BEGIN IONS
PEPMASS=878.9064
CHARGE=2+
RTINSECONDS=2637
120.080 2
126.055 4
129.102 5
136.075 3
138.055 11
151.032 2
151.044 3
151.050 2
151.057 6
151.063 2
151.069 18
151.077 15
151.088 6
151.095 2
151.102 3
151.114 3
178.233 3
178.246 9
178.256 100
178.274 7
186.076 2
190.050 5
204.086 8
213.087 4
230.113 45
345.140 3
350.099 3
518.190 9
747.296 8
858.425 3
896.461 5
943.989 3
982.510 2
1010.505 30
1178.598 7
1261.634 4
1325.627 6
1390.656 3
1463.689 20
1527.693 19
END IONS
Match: LARAYSSFNPAM[Oxidation]SDPN (prob. 90%)
Molecular formula: C75H113N21O26S
Monoisotopic mass: 1755.7886 Da
Share of listed intensity explained: 43%
Bond coverage: 6 of 15
Protein match: Carboxypeptidase E (CPE, P16870)
Protein's organism: Homo sapiens
Annotated peaks: 230.113 [y2], 1010.505 [b9], 1463.689 [b14-CH4SO], 1527.693 [b14], 518.190 [internal PAM[Oxidation]SD], 747.296 [y7], 1178.598 [b11], 1325.627 [b12], 896.461 [b8], 213.087 [y2-NH3], 1261.634 [b12-CH4SO], 136.075 [imm Y], 345.140 [y3], 350.099 [internal M[Oxidation]SD], 120.080 [imm F], 982.510 [a9]

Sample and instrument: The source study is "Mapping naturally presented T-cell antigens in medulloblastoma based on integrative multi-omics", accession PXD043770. The sample was obtained from Homo sapiens. Protease digestion: not performed. Fragmentation was carried out by HCD, with Orbitrap Fusion Lumos as the instrument.